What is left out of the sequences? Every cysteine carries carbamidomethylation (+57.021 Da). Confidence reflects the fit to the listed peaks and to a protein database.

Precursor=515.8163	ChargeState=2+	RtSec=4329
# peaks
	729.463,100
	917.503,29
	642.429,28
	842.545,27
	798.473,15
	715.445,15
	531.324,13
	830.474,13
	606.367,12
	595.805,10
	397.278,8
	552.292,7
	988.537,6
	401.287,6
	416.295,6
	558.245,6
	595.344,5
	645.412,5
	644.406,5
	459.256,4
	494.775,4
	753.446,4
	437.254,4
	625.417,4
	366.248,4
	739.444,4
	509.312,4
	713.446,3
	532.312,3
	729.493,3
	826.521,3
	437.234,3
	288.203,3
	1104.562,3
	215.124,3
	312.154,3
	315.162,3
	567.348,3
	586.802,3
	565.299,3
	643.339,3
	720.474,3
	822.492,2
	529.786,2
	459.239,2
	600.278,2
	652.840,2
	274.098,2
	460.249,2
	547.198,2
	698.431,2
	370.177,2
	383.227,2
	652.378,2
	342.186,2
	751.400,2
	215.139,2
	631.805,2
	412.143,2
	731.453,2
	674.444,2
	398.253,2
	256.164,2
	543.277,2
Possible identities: {"STISQLLLR": 0.99}
Bonds covered: 5 of 8
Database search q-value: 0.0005
From protein: ATP-dependent permease MDL1, mitochondrial (mdl1, Q9Y7M7)
Position in protein: 524-532
Observed mass: 1029.618 Da
Residues whose order the peaks leave open: S1-T2, Q5-L6, L8-R9
Ion assignments: {"y6": 729.463, "y5": 642.429, "y7": 842.545, "y3": 401.287, "y2": 288.203}

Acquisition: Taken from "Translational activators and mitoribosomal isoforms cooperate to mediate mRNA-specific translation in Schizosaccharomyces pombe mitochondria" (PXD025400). Material from Schizosaccharomyces pombe 927 was analysed. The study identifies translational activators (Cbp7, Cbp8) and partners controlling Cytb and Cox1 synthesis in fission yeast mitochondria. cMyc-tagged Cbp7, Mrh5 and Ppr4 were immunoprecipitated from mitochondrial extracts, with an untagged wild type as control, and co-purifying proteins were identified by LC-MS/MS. Sample details: material: mitochondria; extract: anti-cMyc immunoprecipitate. The protease used was trypsin. Recorded on timsTOF Pro.